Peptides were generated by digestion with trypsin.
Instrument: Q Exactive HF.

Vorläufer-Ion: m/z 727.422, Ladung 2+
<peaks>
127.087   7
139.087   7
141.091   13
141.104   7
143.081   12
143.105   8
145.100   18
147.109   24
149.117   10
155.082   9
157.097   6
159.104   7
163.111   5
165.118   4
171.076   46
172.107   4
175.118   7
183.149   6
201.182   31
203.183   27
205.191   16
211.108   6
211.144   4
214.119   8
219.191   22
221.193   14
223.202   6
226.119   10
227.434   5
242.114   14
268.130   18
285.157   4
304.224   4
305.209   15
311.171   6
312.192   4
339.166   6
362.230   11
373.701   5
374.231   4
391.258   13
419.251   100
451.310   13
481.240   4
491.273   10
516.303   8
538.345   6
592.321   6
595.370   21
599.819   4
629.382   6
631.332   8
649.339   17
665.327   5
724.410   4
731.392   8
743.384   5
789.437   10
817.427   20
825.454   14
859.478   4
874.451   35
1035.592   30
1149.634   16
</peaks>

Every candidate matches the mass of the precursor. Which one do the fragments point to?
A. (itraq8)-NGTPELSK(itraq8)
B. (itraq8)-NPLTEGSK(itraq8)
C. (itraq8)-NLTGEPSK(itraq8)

Option B, (itraq8)-NPLTEGSK(itraq8).

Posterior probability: 0.99
Labelled peaks:
305.21: whole tag
391.26: a1
419.25: b1
451.31: y1
516.30: b2
538.35: y2
595.37: y3
629.38: b3
724.41: y4
825.45: y5
859.48: b5
1035.59: y7